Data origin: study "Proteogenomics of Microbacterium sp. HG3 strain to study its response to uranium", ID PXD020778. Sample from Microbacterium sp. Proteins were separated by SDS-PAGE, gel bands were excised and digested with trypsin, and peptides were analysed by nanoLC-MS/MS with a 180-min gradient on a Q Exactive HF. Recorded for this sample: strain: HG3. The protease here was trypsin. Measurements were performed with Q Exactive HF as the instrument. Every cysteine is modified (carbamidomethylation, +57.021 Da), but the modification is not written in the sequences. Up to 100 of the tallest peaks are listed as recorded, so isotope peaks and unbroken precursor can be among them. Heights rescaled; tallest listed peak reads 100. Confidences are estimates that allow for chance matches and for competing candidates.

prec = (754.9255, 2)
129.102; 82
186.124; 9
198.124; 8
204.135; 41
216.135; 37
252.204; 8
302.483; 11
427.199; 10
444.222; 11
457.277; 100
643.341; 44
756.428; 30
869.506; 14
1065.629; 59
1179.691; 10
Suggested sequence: SKNNPVLIGEPGVGK, probability 99%
PTMs: none | Molecular formula: C66H113N19O21 | Explained intensity: 88% | Backbone bonds with an ion: 6 of 14 | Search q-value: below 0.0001 | Residues whose order the peaks leave open: S1-K2, P5-V6, G9-E10, P11-V13, G14-K15
Peak annotations: 204.14 (y(2)) | 457.28 (y(5)) | 643.34 (y(7)) | 869.51 (y(9)) | 1065.63 (y(11)) | 216.14 (b(2)) | 444.22 (b(4)) | 129.10 (y(1)-H2O) | 186.12 (y(2)-H2O) | 198.12 (b(2)-H2O) | 427.20 (b(4)-NH3)